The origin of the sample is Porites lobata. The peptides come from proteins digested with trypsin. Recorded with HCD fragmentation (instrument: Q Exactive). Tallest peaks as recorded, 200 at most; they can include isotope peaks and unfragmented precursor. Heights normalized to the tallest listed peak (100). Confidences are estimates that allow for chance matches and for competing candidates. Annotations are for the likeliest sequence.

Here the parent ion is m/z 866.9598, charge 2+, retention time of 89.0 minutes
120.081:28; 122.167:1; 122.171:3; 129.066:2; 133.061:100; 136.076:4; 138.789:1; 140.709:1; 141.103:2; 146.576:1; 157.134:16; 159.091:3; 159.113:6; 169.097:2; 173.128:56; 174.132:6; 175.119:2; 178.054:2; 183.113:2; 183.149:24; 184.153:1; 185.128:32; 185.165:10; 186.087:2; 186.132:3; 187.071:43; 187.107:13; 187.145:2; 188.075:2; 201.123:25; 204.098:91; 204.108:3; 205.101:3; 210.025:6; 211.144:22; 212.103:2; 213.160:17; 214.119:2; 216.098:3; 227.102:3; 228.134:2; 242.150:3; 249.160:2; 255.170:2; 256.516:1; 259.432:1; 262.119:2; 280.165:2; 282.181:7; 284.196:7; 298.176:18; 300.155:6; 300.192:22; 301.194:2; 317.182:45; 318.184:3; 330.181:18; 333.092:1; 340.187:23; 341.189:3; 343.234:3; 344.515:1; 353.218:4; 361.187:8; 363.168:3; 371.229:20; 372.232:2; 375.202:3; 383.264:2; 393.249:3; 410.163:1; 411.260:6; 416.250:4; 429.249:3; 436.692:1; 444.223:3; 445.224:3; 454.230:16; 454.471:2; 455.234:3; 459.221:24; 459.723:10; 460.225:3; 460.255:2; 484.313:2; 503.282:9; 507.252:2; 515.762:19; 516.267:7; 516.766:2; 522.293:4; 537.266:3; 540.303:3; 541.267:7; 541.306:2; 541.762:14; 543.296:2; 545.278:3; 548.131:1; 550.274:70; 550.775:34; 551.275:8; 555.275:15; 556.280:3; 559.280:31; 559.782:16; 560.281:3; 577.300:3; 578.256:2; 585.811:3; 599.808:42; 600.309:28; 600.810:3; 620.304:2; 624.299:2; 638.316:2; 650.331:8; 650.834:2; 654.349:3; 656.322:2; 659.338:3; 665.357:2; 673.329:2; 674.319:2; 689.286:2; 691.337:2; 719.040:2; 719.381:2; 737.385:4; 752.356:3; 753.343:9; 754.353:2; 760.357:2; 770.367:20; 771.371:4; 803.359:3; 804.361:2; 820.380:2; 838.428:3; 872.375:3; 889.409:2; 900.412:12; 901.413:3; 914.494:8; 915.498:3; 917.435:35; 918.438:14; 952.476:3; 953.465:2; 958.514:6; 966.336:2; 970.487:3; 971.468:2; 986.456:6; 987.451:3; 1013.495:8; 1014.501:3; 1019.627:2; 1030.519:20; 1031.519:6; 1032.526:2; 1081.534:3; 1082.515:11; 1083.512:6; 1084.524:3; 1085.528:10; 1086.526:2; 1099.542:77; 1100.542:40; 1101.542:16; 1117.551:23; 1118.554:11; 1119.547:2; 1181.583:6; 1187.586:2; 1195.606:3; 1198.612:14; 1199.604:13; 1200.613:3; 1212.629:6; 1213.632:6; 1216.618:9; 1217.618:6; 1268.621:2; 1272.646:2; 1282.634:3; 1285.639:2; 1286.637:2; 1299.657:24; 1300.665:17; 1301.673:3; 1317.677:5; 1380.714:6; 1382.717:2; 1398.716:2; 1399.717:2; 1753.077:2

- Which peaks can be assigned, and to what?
  y1 +N 133.061, y2 +A 204.098, y3 +L 317.182, y4 +V 416.250, y5 +S 503.282, b2 +SI 201.123, b3 +P 298.176, b4 +I 411.260, b5 +E 540.303, b6 +N 654.349, b9 +TTN 970.487, b10 +F 1117.551, b12 +LS 1317.677, y2-H2O 186.087, y2-NH3 187.071, y3-NH3 300.155, b2-H2O 183.113, b3-H2O 280.165, b4-H2O 393.249, b5-H2O 522.293, b7-H2O 737.385, b8-H2O 838.428, b9-H2O 952.476, b9-NH3 953.465, b10-H2O 1099.542, b11-H2O 1212.629, b12-H2O 1299.657, b13-H2O 1398.716, a2 173.128, a4 383.264, LA-CO internal 157.134, SV-CO internal 159.113, SV-H2O internal 169.097, IP-CO internal 183.149, LA internal 185.128, VL-CO internal 185.165, SV internal 187.107, IP internal 211.144, VL internal 213.160, NT internal 216.098, NF internal 262.119, LSV-H2O internal 282.181, VLA internal 284.196, LSV internal 300.192, PIE internal 340.187, TNF internal 363.168, SVLA internal 371.229, NFL internal 375.202, PIEN internal 454.230, PIENT internal 555.275, PIENTT internal 656.322, F immonium 120.081, a2 iso1 174.132, IP-CO internal iso1 184.153, LA internal iso1 186.132, y2-NH3 iso1 188.075, y2 iso1 205.101, LSV internal iso1 301.194, y3 iso1 318.184, PIE internal iso1 341.189, SVLA internal iso1 372.232, PIEN internal iso1 455.234, b5 iso1 541.306, PIENT internal iso1 556.280, b10-H2O iso1 1100.542, b10-H2O iso2 1101.542, b10 iso1 1118.554, b10 iso2 1119.547, b11-H2O iso1 1213.632, b12-H2O iso1 1300.665, b12-H2O iso2 1301.673, b13-H2O iso1 1399.717

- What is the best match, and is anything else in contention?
  SIPIENTTNFLSVLAN
Certainty: 0.99

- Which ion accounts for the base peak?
  The peak at m/z 133.061 is assigned to y1, which represents the last residue (N), charge 1+.